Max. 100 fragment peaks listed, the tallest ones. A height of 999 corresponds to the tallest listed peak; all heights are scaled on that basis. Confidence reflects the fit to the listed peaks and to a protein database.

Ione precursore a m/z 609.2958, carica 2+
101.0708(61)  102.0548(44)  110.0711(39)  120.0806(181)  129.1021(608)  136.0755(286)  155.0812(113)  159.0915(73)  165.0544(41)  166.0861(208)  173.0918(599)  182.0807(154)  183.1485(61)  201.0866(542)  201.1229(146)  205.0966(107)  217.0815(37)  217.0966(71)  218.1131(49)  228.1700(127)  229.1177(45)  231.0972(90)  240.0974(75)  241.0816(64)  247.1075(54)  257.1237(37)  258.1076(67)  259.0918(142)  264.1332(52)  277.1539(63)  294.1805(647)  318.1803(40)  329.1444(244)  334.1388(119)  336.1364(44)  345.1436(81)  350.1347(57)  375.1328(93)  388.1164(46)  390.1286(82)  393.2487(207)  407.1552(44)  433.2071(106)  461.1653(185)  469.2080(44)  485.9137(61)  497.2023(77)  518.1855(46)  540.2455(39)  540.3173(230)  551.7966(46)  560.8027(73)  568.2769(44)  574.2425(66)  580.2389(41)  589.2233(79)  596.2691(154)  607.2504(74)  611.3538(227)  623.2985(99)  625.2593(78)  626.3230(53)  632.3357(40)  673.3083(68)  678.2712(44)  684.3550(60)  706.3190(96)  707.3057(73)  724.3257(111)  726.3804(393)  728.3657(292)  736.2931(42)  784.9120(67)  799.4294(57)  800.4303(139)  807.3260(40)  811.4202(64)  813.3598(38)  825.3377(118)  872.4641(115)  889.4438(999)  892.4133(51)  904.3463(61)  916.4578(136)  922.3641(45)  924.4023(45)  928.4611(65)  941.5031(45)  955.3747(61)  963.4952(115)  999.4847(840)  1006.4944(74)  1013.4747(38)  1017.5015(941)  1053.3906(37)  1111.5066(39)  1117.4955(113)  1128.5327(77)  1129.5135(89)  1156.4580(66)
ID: AEQYDAFVKF (confidence 99%)
Monoisotopic mass: 1216.5764 Da
Precursor error: +0.5 ppm
Intensity explained: 58%
Backbone bonds with an ion: 8 of 9
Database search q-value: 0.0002
Protein: Akirin-2 (AKIRIN2, Q53H80)
Location: 176-185
Taxon: Homo sapiens
Assigned peaks:
- y1, 166.09
- y2, 294.18
- y3, 393.25
- y4, 540.32
- y5, 611.35
- y6, 726.38
- y7, 889.44
- y8, 1017.50
- b2, 201.09
- b3, 329.14
- b6, 678.27
- b7, 825.34
- b8, 924.40
- y2-NH3, 277.15
- y8-H2O, 999.48
- y9-H2O, 1128.53
- y9-NH3, 1129.51
- b5-H2O, 589.22
- b7-H2O, 807.33
- a2, 173.09
- internal VK, 228.17
- internal EQ-H2O, 240.10
- internal EQ, 258.11
- internal AFV, 318.18
- internal DAF, 334.14
- internal YDA, 350.13
- internal QYD, 407.16
- internal DAFV, 433.21
- internal YDAF, 497.20
- Imm-Q, 101.07
- Imm-E, 102.05
- Imm-F, 120.08
- Imm-Y, 136.08

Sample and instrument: The sample was obtained from Homo sapiens. Sample details: strain: C8166; material: T cell line cells; treatment: uninfected; extract: HLA class I-bound peptides (W6/32 immunoprecipitation). The peptides were analyzed without enzymatic digestion. Spectrometer: Orbitrap Fusion Lumos.